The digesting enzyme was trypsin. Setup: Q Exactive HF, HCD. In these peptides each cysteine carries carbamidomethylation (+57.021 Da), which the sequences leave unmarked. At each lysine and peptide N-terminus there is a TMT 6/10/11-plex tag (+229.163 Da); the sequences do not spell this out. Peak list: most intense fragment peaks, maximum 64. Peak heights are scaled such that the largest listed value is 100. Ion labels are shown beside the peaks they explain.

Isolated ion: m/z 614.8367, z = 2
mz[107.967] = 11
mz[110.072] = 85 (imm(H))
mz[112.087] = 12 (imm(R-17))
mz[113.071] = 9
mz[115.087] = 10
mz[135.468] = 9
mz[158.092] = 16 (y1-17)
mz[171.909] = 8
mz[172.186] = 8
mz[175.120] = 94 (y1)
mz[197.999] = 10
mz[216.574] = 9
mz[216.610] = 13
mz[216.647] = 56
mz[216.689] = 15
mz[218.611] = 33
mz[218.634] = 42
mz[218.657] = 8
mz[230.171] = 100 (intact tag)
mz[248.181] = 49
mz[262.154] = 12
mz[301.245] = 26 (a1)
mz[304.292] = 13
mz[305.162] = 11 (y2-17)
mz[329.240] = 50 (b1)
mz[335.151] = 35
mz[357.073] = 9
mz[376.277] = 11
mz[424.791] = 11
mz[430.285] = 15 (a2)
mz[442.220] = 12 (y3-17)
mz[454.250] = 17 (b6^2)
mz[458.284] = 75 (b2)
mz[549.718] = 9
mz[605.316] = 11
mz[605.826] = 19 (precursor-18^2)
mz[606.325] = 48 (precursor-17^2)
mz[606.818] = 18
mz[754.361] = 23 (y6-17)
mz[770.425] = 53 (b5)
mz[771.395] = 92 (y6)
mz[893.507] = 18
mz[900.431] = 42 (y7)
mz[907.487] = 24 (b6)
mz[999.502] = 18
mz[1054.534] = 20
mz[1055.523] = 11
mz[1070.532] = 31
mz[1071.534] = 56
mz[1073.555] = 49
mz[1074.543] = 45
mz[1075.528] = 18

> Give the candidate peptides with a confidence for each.
VEPSQHFR (confidence 0.95)

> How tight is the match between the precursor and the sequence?
The deviation from the calculated m/z of 614.8354 is +2.1 ppm.